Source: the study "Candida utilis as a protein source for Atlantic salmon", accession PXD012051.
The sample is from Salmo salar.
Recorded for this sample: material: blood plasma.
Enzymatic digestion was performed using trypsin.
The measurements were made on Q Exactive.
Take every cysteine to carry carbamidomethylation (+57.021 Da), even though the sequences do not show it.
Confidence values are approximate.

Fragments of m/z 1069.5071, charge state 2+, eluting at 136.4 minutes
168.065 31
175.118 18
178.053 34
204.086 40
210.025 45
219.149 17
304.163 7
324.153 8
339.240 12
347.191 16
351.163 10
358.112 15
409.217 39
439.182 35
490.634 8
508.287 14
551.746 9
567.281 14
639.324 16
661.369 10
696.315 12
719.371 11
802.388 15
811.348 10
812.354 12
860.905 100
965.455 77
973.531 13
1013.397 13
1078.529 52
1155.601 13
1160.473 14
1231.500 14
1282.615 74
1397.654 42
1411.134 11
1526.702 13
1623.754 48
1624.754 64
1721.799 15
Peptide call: VFNGPPEDGFIYYMVFSR
Probability: 0.99
Other possibilities: nothing close
Theoretical neutral mass: 2136.9979 Da
Precursor error: +0.8 ppm
Backbone bonds with an ion: 12 of 17
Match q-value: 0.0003
Species: Salmo salar
Observed mass: 2137.000 Da
Order not shown by the fragments: V1-G4, G9-F10, F16-S17
Explained peaks: y1 (175.12), a2 (219.15), int(PPE) (324.15), y3 (409.22), int(PPED) (439.18), y4 (508.29), y5 (639.32), y6 (802.39), y14++ (860.91), y7 (965.46), y8 (1078.53), y10 (1282.62), y11 (1397.65), y12 (1526.70), y13 (1623.75), y13 isotope (1624.75)